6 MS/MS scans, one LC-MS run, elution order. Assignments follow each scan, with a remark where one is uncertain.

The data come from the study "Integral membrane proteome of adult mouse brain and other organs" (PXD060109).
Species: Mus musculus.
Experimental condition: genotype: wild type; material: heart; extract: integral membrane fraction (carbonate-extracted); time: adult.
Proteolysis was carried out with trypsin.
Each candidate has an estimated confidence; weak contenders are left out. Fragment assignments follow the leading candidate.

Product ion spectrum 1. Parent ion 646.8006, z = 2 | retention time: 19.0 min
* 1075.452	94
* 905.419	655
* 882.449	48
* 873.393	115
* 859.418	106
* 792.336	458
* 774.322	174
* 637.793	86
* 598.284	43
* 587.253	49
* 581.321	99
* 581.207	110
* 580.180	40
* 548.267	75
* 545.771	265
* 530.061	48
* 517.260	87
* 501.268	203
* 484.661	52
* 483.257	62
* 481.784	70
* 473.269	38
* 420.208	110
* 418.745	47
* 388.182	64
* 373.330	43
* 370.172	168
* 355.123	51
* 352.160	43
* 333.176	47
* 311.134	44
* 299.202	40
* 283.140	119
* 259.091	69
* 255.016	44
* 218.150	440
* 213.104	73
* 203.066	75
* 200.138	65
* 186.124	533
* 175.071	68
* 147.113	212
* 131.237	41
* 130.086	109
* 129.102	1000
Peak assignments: {"y1 +K": 147.11, "y2 +A": 218.15, "y3 +D": 333.18, "y4 +S": 420.21, "y5 +Q": 548.27, "y7 +S[Formyl]E": 792.34, "y8 +I": 905.42, "y9^2+ +K": 517.26, "y10^2+ +G": 545.77, "b2 +SD": 203.07, "b4 +GK": 388.18, "b5 +I": 501.27, "b8 +S[Formyl]EQ": 873.39, "b10 +SD": 1075.45, "y1-H2O": 129.10, "y1-NH3": 130.09, "y2-H2O": 200.14, "y7-H2O": 774.32, "b4-H2O": 370.17, "b5-H2O": 483.26, "b6-H2O": 598.28, "a2": 175.07, "a5": 473.27, "parent-H2O^2+": 637.79, "int. GK": 186.12}
Rank 1: SDGKIS[Formyl]EQSDAK, 0.90
Chemical formula: C51H85N15O24 | Observed mass: 1291.587 Da | Stretches of unproven order: S1-D2, S6-E7

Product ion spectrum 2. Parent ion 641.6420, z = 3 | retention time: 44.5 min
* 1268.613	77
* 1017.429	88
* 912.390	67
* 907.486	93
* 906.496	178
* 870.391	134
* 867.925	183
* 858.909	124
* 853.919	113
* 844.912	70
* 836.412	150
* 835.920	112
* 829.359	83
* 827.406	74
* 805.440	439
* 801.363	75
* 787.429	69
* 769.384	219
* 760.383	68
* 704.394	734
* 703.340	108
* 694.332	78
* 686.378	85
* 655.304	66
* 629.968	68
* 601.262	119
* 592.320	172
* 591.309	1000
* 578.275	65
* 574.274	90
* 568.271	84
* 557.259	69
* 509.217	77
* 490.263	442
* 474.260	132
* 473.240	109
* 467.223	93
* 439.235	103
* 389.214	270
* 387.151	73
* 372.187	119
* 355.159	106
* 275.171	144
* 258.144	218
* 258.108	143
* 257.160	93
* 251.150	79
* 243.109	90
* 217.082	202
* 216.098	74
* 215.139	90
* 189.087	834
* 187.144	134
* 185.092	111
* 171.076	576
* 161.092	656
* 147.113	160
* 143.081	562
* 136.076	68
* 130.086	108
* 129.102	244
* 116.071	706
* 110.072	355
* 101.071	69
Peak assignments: {"y1 +K": 147.11, "y2 +Q": 275.17, "y3 +N": 389.21, "y4 +T": 490.26, "y5 +T": 591.31, "y6 +L": 704.39, "y7 +T": 805.44, "y8 +T": 906.50, "y11 +TNM[Oxidation]": 1268.61, "y12^2+ +H": 703.34, "y15^2+ +ST[Formyl]L": 867.93, "b2 +ST": 189.09, "b6": 655.30, "b8 +TN": 870.39, "b9 +M[Oxidation]": 1017.43, "b9^2+": 509.22, "y1-H2O": 129.10, "y1-NH3": 130.09, "y2-H2O": 257.16, "y2-NH3": 258.14, "y3-NH3": 372.19, "y6-H2O": 686.38, "y7-H2O": 787.43, "y12-H2O^2+": 694.33, "y15-CH4SO^2+": 835.92, "y15-H2O^2+": 858.91, "b2-H2O": 171.08, "b3-H2O": 258.11, "b4-H2O": 387.15, "b11-H2O^2+": 601.26, "a2": 161.09, "int. TL-CO": 187.14, "int. TL": 215.14, "int. TN": 216.10, "int. ST[Formyl]": 217.08, "int. NQ": 243.11, "int. LH": 251.15, "int. ST[Formyl]LH": 467.22, "imm(Q)": 101.07, "imm(H)": 110.07}
Rank 1: STST[Formyl]LHTNM[Oxidation]TTLTTNQK, 0.75; or STS[Formyl]TLHTNM[Oxidation]TTLTTNQK, 0.10; or another sequence or form, 0.15
The site of the modification is ambiguous.
Observed mass: 1921.904 Da

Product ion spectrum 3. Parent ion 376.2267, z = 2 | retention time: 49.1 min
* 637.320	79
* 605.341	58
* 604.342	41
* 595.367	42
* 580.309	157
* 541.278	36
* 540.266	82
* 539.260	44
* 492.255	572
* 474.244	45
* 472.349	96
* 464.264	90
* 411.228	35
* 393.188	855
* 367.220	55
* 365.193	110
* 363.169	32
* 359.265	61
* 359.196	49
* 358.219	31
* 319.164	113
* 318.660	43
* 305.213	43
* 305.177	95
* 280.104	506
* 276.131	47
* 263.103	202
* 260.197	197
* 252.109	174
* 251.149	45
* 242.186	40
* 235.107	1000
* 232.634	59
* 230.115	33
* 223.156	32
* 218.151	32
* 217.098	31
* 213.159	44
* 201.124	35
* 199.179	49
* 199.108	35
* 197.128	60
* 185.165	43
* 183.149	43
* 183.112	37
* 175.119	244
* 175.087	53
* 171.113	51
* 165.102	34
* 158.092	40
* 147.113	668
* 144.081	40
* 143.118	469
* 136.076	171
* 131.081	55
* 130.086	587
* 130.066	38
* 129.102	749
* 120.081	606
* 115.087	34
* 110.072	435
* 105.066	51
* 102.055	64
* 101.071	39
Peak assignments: {"y1 +K": 147.11, "y2 +L": 260.20, "y3 +V": 359.27, "y4 +L": 472.35, "b3 +[Formyl]-GGH": 280.10, "b4 +L": 393.19, "b5 +V": 492.26, "b6 +L": 605.34, "y1-H2O": 129.10, "y1-NH3": 130.09, "y2-H2O": 242.19, "b5-H2O": 474.24, "a3": 252.11, "a4": 365.19, "a5": 464.26, "parent-H2O^2+": 367.22, "int. LV-CO": 185.17, "int. LV": 213.16, "int. HL-CO": 223.16, "int. HL": 251.15, "imm(H)": 110.07}
Rank 1: [Formyl]-GGHLVLK, 0.80; or another sequence or form, 0.20
Observed mass: 750.439 Da

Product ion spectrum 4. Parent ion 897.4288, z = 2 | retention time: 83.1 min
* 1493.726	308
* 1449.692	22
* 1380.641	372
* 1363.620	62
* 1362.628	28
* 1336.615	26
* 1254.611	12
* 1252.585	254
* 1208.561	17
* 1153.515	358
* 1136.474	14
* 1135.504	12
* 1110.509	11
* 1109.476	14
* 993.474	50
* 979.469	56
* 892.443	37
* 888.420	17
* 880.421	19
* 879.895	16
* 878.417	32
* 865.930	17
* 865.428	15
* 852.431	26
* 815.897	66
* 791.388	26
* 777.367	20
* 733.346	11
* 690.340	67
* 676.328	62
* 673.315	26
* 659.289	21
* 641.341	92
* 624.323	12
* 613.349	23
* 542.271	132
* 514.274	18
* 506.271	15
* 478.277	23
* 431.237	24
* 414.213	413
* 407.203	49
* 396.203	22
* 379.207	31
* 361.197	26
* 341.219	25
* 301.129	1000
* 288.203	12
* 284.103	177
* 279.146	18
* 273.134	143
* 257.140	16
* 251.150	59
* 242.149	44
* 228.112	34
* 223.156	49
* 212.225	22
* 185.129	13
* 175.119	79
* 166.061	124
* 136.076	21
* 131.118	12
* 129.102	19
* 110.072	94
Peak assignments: {"y1 +R": 175.12, "y2 +L": 288.20, "y5 +PC[Propionamide]M": 690.34, "y6 +T": 791.39, "y7 +T": 892.44, "y9 +C[Carbamidomethyl]T": 1153.52, "y10 +V": 1252.59, "y11 +Q": 1380.64, "y12 +I": 1493.73, "y13^2+ +H": 815.90, "b2 +YH": 301.13, "b3 +I": 414.21, "b4 +Q": 542.27, "b5 +V": 641.34, "y5-NH3": 673.32, "y9-H2O": 1135.50, "y11-H2O": 1362.63, "y11-NH3": 1363.62, "b3-H2O": 396.20, "a2": 273.13, "a4": 514.27, "a5": 613.35, "parent-H2O^2+": 888.42, "int. HI-CO": 223.16, "int. IQ": 242.15, "int. HI": 251.15, "int. IQV": 341.22, "int. HIQ": 379.21, "int. HIQV": 478.28, "imm(H)": 110.07, "imm(Y)": 136.08}
Rank 1: YHIQVC[Carbamidomethyl]TTTPC[Propionamide]MLR, 0.70; or another sequence or form, 0.30
Observed mass: 1792.843 Da

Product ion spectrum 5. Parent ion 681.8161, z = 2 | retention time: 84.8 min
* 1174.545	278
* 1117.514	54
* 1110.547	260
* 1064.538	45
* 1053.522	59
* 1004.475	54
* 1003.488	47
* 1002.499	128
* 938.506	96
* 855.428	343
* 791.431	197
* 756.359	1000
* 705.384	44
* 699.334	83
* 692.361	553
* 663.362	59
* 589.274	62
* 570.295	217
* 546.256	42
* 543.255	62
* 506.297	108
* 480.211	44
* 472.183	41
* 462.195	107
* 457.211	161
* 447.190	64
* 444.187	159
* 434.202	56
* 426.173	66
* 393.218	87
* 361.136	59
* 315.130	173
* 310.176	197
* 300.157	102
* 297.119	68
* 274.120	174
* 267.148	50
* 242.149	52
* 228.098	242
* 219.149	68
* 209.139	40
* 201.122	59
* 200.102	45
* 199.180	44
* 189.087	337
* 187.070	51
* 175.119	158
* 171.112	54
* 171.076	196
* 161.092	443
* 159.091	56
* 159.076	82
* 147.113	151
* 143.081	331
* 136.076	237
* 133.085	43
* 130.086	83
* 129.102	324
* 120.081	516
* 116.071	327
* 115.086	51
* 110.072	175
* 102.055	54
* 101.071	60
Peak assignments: {"y1 +K": 147.11, "y2 +Y": 310.18, "y3 +M[Oxidation]": 457.21, "y4 +L": 570.30, "y5 +E": 699.33, "y6 +G": 756.36, "y7 +V": 855.43, "y8 +F": 1002.50, "y9 +S[Formyl]": 1117.51, "y10 +G": 1174.55, "b2 +ST": 189.09, "b4 +GS[Formyl]": 361.14, "y1-H2O": 129.10, "y1-NH3": 130.09, "y4-CH4SO": 506.30, "y6-CH4SO": 692.36, "y7-CH4SO": 791.43, "y9-CH4SO": 1053.52, "y10-CH4SO": 1110.55, "b2-H2O": 171.08, "b3-H2O": 228.10, "a2": 161.09, "int. TG": 159.08, "int. GE": 187.07, "int. GEL": 300.16, "int. GELM[Oxidation]": 447.19, "imm(E)": 102.06, "imm(F)": 120.08, "imm(Y)": 136.08}
Rank 1: STGS[Formyl]FVGELM[Oxidation]YK, 0.90
Chemical formula: C60H91N13O21S | Observed mass: 1361.618 Da | Stretches of unproven order: S1-T2

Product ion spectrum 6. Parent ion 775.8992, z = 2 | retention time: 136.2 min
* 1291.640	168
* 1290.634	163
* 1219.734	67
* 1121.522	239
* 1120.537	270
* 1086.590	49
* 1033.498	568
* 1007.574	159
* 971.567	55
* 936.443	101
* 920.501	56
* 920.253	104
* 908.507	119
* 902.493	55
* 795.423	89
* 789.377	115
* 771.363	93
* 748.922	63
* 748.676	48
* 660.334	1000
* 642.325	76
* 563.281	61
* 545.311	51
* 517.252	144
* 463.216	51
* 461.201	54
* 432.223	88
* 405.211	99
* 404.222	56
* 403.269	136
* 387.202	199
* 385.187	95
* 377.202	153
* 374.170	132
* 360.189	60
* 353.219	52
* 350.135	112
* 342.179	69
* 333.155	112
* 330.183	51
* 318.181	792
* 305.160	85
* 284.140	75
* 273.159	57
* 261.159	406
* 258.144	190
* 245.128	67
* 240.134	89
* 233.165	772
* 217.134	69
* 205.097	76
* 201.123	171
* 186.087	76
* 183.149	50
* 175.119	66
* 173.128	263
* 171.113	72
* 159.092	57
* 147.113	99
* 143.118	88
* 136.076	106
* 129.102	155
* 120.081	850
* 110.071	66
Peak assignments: {"y1 +K": 147.11, "y3 +TT[Formyl]": 377.20, "y4 +W": 563.28, "y5 +P": 660.33, "y6 +E": 789.38, "y7 +F": 936.44, "y8 +P": 1033.50, "y8^2+": 517.25, "y9 +S": 1120.54, "y11 +GL": 1290.63, "b2 +LF": 261.16, "b3 +G": 318.18, "y1-H2O": 129.10, "y2-H2O": 258.14, "y5-H2O": 642.33, "y6-H2O": 771.36, "a2": 233.17, "int. GL-CO": 143.12, "int. GL": 171.11, "int. LS-CO": 173.13, "int. LS": 201.12, "int. FG": 205.10, "int. PF-CO": 217.13, "int. PF": 245.13, "int. PW": 284.14, "int. PFE": 374.17, "int. PWT": 385.19, "int. FGLS": 405.21, "int. SPFE": 461.20, "imm(F)": 120.08, "imm(W)": 159.09, "y11 iso1": 1291.64}
Rank 1: LFGLSPFEPWTT[Formyl]K, 0.75; or LFGLSPFEPWT[Formyl]TK, 0.15
The site of the modification is ambiguous.
Observed mass: 1549.784 Da